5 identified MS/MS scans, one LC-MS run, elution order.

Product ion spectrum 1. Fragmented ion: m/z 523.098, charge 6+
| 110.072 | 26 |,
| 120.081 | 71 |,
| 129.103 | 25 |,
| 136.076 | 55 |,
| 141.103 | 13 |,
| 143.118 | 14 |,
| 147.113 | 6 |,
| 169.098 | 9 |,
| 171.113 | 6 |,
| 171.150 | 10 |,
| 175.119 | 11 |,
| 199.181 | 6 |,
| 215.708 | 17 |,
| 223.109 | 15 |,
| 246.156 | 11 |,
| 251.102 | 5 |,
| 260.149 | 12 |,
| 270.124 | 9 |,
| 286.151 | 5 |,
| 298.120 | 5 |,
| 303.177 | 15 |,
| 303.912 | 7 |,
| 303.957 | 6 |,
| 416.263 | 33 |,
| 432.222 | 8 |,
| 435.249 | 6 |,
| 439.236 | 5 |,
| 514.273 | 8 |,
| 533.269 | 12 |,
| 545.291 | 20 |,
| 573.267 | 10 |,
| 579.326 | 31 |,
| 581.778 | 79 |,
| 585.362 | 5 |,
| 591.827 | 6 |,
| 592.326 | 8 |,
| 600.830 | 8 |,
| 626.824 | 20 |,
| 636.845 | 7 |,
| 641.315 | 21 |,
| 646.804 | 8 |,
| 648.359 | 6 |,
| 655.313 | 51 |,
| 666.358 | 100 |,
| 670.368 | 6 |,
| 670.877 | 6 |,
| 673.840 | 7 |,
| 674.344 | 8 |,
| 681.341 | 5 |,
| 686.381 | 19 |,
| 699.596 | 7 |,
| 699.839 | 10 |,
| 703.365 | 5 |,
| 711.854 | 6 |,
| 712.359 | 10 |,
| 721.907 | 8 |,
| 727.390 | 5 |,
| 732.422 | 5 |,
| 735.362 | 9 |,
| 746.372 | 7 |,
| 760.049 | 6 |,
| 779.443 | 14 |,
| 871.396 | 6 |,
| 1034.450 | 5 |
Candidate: APAVGQFWHVTDLHLDPTYHITDDRTK [fairly high]
PTMs: none
Bond coverage: 7 of 26
From protein: Cyclic GMP-AMP phosphodiesterase SMPDL3A (Smpdl3a, P70158)
Organism: Mus musculus
Peak identities:
| 110.072 | 26 | "immonium H",
| 120.081 | 71 | "immonium F",
| 129.103 | 25 | "y_1-H2O",
| 136.076 | 55 | "immonium Y",
| 141.103 | 13 | "a_2",
| 143.118 | 14 | "none",
| 147.113 | 6 | "y_1",
| 169.098 | 9 | "b_2",
| 171.113 | 6 | "none",
| 171.150 | 10 | "none",
| 175.119 | 11 | "none",
| 199.181 | 6 | "none",
| 215.708 | 17 | "none",
| 223.109 | 15 | "none",
| 246.156 | 11 | "none",
| 251.102 | 5 | "none",
| 260.149 | 12 | "y_4++",
| 270.124 | 9 | "none",
| 286.151 | 5 | "none",
| 298.120 | 5 | "none",
| 303.177 | 15 | "none",
| 303.912 | 7 | "none",
| 303.957 | 6 | "none",
| 416.263 | 33 | "none",
| 432.222 | 8 | "int(VGQF)",
| 435.249 | 6 | "none",
| 439.236 | 5 | "none",
| 514.273 | 8 | "none",
| 533.269 | 12 | "none",
| 545.291 | 20 | "none",
| 573.267 | 10 | "none",
| 579.326 | 31 | "none",
| 581.778 | 79 | "none",
| 585.362 | 5 | "none",
| 591.827 | 6 | "none",
| 592.326 | 8 | "none",
| 600.830 | 8 | "none",
| 626.824 | 20 | "none",
| 636.845 | 7 | "none",
| 641.315 | 21 | "none",
| 646.804 | 8 | "b_12-NH3++",
| 648.359 | 6 | "none",
| 655.313 | 51 | "b_12++",
| 666.358 | 100 | "none",
| 670.368 | 6 | "none",
| 670.877 | 6 | "none",
| 673.840 | 7 | "y_11++",
| 674.344 | 8 | "y_11++ isotope",
| 681.341 | 5 | "none",
| 686.381 | 19 | "none",
| 699.596 | 7 | "none",
| 699.839 | 10 | "none",
| 703.365 | 5 | "none",
| 711.854 | 6 | "b_13++",
| 712.359 | 10 | "b_13++ isotope",
| 721.907 | 8 | "none",
| 727.390 | 5 | "none",
| 732.422 | 5 | "none",
| 735.362 | 9 | "y_6",
| 746.372 | 7 | "none",
| 760.049 | 6 | "none",
| 779.443 | 14 | "none",
| 871.396 | 6 | "none",
| 1034.450 | 5 | "none"
Likely also present: KYEGGRELNDFISYLQR [z=4] - y_1 175.119, y_2 303.177, y_3 416.263, y_4 579.326, y_5 666.358, y_6 779.443

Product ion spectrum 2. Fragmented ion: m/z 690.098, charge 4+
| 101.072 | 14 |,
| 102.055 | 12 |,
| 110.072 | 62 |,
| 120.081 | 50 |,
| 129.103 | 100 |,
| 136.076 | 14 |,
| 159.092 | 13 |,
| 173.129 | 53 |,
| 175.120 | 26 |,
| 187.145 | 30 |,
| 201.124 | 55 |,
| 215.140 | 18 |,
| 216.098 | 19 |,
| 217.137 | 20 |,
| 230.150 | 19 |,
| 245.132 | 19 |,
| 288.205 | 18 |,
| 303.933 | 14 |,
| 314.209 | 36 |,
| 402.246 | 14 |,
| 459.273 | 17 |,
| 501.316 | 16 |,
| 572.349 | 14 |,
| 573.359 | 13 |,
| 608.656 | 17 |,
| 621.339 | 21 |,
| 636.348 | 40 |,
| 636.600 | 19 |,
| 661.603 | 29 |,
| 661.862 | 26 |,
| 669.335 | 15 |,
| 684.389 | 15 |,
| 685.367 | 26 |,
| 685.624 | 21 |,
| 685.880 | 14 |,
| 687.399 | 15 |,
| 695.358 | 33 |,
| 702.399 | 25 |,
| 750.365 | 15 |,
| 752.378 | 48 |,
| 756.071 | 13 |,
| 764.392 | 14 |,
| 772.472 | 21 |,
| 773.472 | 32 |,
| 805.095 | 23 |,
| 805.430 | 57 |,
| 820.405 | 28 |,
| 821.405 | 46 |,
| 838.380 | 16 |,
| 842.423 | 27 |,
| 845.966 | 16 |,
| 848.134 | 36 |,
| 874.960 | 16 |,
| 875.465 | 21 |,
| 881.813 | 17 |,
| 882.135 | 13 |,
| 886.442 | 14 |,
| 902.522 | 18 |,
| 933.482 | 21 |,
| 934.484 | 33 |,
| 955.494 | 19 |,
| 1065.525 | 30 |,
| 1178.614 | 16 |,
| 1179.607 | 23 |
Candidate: GILHAEMPC(cam)SEEPAHGLQLWVNLR [fairly high]
PTMs: carbamidomethylation on C9
Bond coverage: 9 of 23
Peak identities:
| 101.072 | 14 | "immonium Q",
| 102.055 | 12 | "immonium E",
| 110.072 | 62 | "immonium H",
| 120.081 | 50 | "none",
| 129.103 | 100 | "none",
| 136.076 | 14 | "none",
| 159.092 | 13 | "immonium W",
| 173.129 | 53 | "none",
| 175.120 | 26 | "y_1",
| 187.145 | 30 | "none",
| 201.124 | 55 | "none",
| 215.140 | 18 | "none",
| 216.098 | 19 | "none",
| 217.137 | 20 | "none",
| 230.150 | 19 | "none",
| 245.132 | 19 | "none",
| 288.205 | 18 | "y_2",
| 303.933 | 14 | "none",
| 314.209 | 36 | "none",
| 402.246 | 14 | "y_3",
| 459.273 | 17 | "none",
| 501.316 | 16 | "y_4",
| 572.349 | 14 | "none",
| 573.359 | 13 | "none",
| 608.656 | 17 | "none",
| 621.339 | 21 | "b_6",
| 636.348 | 40 | "none",
| 636.600 | 19 | "none",
| 661.603 | 29 | "none",
| 661.862 | 26 | "none",
| 669.335 | 15 | "y_17+++",
| 684.389 | 15 | "none",
| 685.367 | 26 | "none",
| 685.624 | 21 | "none",
| 685.880 | 14 | "none",
| 687.399 | 15 | "y_5",
| 695.358 | 33 | "none",
| 702.399 | 25 | "y_12++",
| 750.365 | 15 | "none",
| 752.378 | 48 | "b_7",
| 756.071 | 13 | "none",
| 764.392 | 14 | "none",
| 772.472 | 21 | "none",
| 773.472 | 32 | "none",
| 805.095 | 23 | "none",
| 805.430 | 57 | "none",
| 820.405 | 28 | "none",
| 821.405 | 46 | "none",
| 838.380 | 16 | "none",
| 842.423 | 27 | "none",
| 845.966 | 16 | "none",
| 848.134 | 36 | "none",
| 874.960 | 16 | "y_15++",
| 875.465 | 21 | "y_15++ isotope",
| 881.813 | 17 | "none",
| 882.135 | 13 | "none",
| 886.442 | 14 | "none",
| 902.522 | 18 | "none",
| 933.482 | 21 | "none",
| 934.484 | 33 | "none",
| 955.494 | 19 | "none",
| 1065.525 | 30 | "none",
| 1178.614 | 16 | "none",
| 1179.607 | 23 | "none"

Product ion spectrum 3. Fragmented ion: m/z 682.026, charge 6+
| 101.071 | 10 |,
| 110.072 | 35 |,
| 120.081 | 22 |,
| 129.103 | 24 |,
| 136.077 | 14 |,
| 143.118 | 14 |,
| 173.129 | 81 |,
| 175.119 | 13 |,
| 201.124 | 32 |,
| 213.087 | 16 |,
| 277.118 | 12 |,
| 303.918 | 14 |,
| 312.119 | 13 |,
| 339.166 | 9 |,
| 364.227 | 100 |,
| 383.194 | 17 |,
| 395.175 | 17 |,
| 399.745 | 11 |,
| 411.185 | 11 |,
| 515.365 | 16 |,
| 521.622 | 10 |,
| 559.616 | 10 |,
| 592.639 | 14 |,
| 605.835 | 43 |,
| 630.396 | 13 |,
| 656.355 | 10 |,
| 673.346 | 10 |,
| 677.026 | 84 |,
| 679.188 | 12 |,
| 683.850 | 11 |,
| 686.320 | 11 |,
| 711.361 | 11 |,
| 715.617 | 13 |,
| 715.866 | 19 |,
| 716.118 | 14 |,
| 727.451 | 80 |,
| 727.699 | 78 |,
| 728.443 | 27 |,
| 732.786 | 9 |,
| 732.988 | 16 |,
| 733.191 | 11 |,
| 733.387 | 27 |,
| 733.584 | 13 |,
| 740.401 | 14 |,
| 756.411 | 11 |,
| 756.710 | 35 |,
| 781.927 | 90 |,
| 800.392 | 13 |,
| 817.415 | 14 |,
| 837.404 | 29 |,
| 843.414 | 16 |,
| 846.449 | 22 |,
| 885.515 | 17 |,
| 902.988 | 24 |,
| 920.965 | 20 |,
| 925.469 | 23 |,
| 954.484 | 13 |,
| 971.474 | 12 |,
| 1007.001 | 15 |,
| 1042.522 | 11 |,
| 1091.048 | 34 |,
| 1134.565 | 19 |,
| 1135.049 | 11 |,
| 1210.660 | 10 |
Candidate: QEAVFEILDKPGETHVIPYEMLHVTPPMSAPDVLKR [fairly high]
PTMs: none
Bond coverage: 11 of 35
From protein: Sulfide:quinone oxidoreductase, mitochondrial (Sqor, Q9R112)
Organism: Mus musculus
Peak identities:
| 101.071 | 10 | "a_1",
| 110.072 | 35 | "immonium H",
| 120.081 | 22 | "immonium F",
| 129.103 | 24 | "none",
| 136.077 | 14 | "immonium Y",
| 143.118 | 14 | "none",
| 173.129 | 81 | "none",
| 175.119 | 13 | "y_1",
| 201.124 | 32 | "none",
| 213.087 | 16 | "none",
| 277.118 | 12 | "none",
| 303.918 | 14 | "none",
| 312.119 | 13 | "b_3-NH3",
| 339.166 | 9 | "none",
| 364.227 | 100 | "y_6++",
| 383.194 | 17 | "int(APDV)",
| 395.175 | 17 | "none",
| 399.745 | 11 | "y_7++",
| 411.185 | 11 | "b_4-NH3",
| 515.365 | 16 | "y_4",
| 521.622 | 10 | "none",
| 559.616 | 10 | "none",
| 592.639 | 14 | "none",
| 605.835 | 43 | "y_11++",
| 630.396 | 13 | "y_5",
| 656.355 | 10 | "y_12++",
| 673.346 | 10 | "none",
| 677.026 | 84 | "none",
| 679.188 | 12 | "precursor-NH3^6",
| 683.850 | 11 | "none",
| 686.320 | 11 | "b_6-H2O",
| 711.361 | 11 | "none",
| 715.617 | 13 | "none",
| 715.866 | 19 | "none",
| 716.118 | 14 | "none",
| 727.451 | 80 | "y_6",
| 727.699 | 78 | "y_19+++",
| 728.443 | 27 | "none",
| 732.786 | 9 | "none",
| 732.988 | 16 | "none",
| 733.191 | 11 | "none",
| 733.387 | 27 | "none",
| 733.584 | 13 | "none",
| 740.401 | 14 | "none",
| 756.411 | 11 | "none",
| 756.710 | 35 | "none",
| 781.927 | 90 | "none",
| 800.392 | 13 | "b_7-NH3",
| 817.415 | 14 | "b_7",
| 837.404 | 29 | "none",
| 843.414 | 16 | "none",
| 846.449 | 22 | "none",
| 885.515 | 17 | "y_8",
| 902.988 | 24 | "none",
| 920.965 | 20 | "none",
| 925.469 | 23 | "none",
| 954.484 | 13 | "none",
| 971.474 | 12 | "none",
| 1007.001 | 15 | "none",
| 1042.522 | 11 | "y_18++",
| 1091.048 | 34 | "y_19++",
| 1134.565 | 19 | "none",
| 1135.049 | 11 | "none",
| 1210.660 | 10 | "y_11"

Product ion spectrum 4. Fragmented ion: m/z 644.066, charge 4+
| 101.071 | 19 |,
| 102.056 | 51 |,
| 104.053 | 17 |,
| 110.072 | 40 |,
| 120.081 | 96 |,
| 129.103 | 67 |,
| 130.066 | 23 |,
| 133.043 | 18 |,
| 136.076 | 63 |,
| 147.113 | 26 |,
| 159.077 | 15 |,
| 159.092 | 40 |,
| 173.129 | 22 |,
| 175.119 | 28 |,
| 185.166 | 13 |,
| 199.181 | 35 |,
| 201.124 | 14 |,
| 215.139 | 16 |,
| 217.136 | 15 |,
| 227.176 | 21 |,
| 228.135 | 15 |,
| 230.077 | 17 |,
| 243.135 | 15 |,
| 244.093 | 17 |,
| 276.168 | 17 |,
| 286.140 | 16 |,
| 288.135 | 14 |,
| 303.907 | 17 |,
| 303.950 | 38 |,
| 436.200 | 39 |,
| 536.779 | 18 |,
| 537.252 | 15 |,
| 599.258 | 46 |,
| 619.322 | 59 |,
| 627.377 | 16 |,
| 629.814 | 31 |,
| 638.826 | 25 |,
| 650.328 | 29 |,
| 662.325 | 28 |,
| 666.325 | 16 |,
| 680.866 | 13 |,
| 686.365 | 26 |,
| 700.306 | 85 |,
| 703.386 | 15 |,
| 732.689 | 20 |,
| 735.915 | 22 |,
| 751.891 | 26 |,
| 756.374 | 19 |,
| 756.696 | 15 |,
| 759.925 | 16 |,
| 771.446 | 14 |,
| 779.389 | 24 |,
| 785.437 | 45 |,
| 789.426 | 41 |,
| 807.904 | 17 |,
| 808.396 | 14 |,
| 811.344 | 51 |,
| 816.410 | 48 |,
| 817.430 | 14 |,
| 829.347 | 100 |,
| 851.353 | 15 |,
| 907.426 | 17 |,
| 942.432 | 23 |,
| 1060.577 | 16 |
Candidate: RDTFVKLDNWLNELETYC(cam)TR [fairly high]
PTMs: carbamidomethylation on C18
Bond coverage: 9 of 19
From protein: Ras-related protein Rab-18 (Rab18, P35293)
Organism: Mus musculus
Peak identities:
| 101.071 | 19 | "none",
| 102.056 | 51 | "immonium E",
| 104.053 | 17 | "none",
| 110.072 | 40 | "none",
| 120.081 | 96 | "immonium F",
| 129.103 | 67 | "none",
| 130.066 | 23 | "none",
| 133.043 | 18 | "immonium C(cam)",
| 136.076 | 63 | "immonium Y",
| 147.113 | 26 | "none",
| 159.077 | 15 | "none",
| 159.092 | 40 | "immonium W",
| 173.129 | 22 | "none",
| 175.119 | 28 | "y_1",
| 185.166 | 13 | "none",
| 199.181 | 35 | "none",
| 201.124 | 14 | "none",
| 215.139 | 16 | "int(EL-CO)",
| 217.136 | 15 | "none",
| 227.176 | 21 | "none",
| 228.135 | 15 | "int(LN)",
| 230.077 | 17 | "int(DN)",
| 243.135 | 15 | "int(EL)",
| 244.093 | 17 | "int(NE)",
| 276.168 | 17 | "y_2",
| 286.140 | 16 | "none",
| 288.135 | 14 | "none",
| 303.907 | 17 | "none",
| 303.950 | 38 | "none",
| 436.200 | 39 | "y_3",
| 536.779 | 18 | "b_9-NH3++",
| 537.252 | 15 | "none",
| 599.258 | 46 | "y_4",
| 619.322 | 59 | "b_5",
| 627.377 | 16 | "none",
| 629.814 | 31 | "b_10-NH3++",
| 638.826 | 25 | "none",
| 650.328 | 29 | "none",
| 662.325 | 28 | "none",
| 666.325 | 16 | "none",
| 680.866 | 13 | "none",
| 686.365 | 26 | "b_11-NH3++",
| 700.306 | 85 | "y_5",
| 703.386 | 15 | "none",
| 732.689 | 20 | "none",
| 735.915 | 22 | "none",
| 751.891 | 26 | "b_12++",
| 756.374 | 19 | "none",
| 756.696 | 15 | "none",
| 759.925 | 16 | "none",
| 771.446 | 14 | "none",
| 779.389 | 24 | "none",
| 785.437 | 45 | "none",
| 789.426 | 41 | "none",
| 807.904 | 17 | "b_13-NH3++",
| 808.396 | 14 | "none",
| 811.344 | 51 | "y_6-H2O",
| 816.410 | 48 | "b_13++",
| 817.430 | 14 | "none",
| 829.347 | 100 | "y_6",
| 851.353 | 15 | "none",
| 907.426 | 17 | "none",
| 942.432 | 23 | "y_7",
| 1060.577 | 16 | "none"

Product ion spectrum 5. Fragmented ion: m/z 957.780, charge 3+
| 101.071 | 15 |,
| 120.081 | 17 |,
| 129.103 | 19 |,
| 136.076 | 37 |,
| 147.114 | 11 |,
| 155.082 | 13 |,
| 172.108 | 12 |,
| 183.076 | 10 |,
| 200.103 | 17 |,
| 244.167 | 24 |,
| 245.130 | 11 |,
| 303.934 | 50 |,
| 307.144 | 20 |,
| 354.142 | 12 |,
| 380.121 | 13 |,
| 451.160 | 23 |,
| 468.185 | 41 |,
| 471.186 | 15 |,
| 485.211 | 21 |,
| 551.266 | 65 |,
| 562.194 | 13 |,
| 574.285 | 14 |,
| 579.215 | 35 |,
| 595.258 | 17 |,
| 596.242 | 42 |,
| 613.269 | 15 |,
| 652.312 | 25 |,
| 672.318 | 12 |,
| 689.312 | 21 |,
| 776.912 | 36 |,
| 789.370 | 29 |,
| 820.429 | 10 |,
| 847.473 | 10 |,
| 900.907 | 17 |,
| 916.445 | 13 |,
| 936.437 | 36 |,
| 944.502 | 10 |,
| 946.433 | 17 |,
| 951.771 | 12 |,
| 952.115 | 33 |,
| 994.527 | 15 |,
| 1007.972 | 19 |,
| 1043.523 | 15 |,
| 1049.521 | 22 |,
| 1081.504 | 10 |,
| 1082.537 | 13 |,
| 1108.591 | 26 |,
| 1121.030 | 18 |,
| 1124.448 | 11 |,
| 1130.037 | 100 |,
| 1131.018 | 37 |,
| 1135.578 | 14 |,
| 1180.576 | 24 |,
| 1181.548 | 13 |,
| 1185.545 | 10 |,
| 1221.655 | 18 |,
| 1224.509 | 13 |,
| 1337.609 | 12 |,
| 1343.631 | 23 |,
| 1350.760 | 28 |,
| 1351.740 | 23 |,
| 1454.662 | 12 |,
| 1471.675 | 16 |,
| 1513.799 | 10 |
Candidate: QAGNNQPFTLDDVQYMIFHTPFC(cam)K [high]
PTMs: carbamidomethylation on C23
Bond coverage: 16 of 23
From protein: Hydroxymethylglutaryl-CoA synthase, mitochondrial (Hmgcs2, P54869)
Organism: Mus musculus
Peak identities:
| 101.071 | 15 | "a_1",
| 120.081 | 17 | "immonium F",
| 129.103 | 19 | "y_1-H2O",
| 136.076 | 37 | "immonium Y",
| 147.114 | 11 | "y_1",
| 155.082 | 13 | "none",
| 172.108 | 12 | "a_2",
| 183.076 | 10 | "b_2-NH3",
| 200.103 | 17 | "b_2",
| 244.167 | 24 | "none",
| 245.130 | 11 | "int(PF)",
| 303.934 | 50 | "none",
| 307.144 | 20 | "y_2",
| 354.142 | 12 | "b_4-NH3",
| 380.121 | 13 | "none",
| 451.160 | 23 | "none",
| 468.185 | 41 | "b_5-NH3",
| 471.186 | 15 | "none",
| 485.211 | 21 | "b_5",
| 551.266 | 65 | "y_4",
| 562.194 | 13 | "none",
| 574.285 | 14 | "int(PFTLD)",
| 579.215 | 35 | "none",
| 595.258 | 17 | "b_6-H2O",
| 596.242 | 42 | "b_6-NH3",
| 613.269 | 15 | "b_6",
| 652.312 | 25 | "y_5",
| 672.318 | 12 | "y_10++",
| 689.312 | 21 | "int(PFTLDD)",
| 776.912 | 36 | "none",
| 789.370 | 29 | "y_6",
| 820.429 | 10 | "none",
| 847.473 | 10 | "none",
| 900.907 | 17 | "y_14++",
| 916.445 | 13 | "none",
| 936.437 | 36 | "y_7",
| 944.502 | 10 | "none",
| 946.433 | 17 | "none",
| 951.771 | 12 | "precursor-H2O+++",
| 952.115 | 33 | "precursor-NH3+++",
| 994.527 | 15 | "none",
| 1007.972 | 19 | "y_16++",
| 1043.523 | 15 | "none",
| 1049.521 | 22 | "y_8",
| 1081.504 | 10 | "y_17++",
| 1082.537 | 13 | "none",
| 1108.591 | 26 | "none",
| 1121.030 | 18 | "y_18-H2O++",
| 1124.448 | 11 | "none",
| 1130.037 | 100 | "y_18++",
| 1131.018 | 37 | "none",
| 1135.578 | 14 | "none",
| 1180.576 | 24 | "y_9",
| 1181.548 | 13 | "none",
| 1185.545 | 10 | "y_19-NH3++",
| 1221.655 | 18 | "none",
| 1224.509 | 13 | "none",
| 1337.609 | 12 | "none",
| 1343.631 | 23 | "y_10",
| 1350.760 | 28 | "none",
| 1351.740 | 23 | "none",
| 1454.662 | 12 | "y_11-NH3",
| 1471.675 | 16 | "y_11",
| 1513.799 | 10 | "none"

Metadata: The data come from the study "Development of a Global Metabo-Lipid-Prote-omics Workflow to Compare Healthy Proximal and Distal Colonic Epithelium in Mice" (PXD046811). This one is from Mus musculus. Experimental condition: genotype: wild type; health: healthy. Peptides were generated by digestion with trypsin. Measured on Q Exactive HF-X (HCD).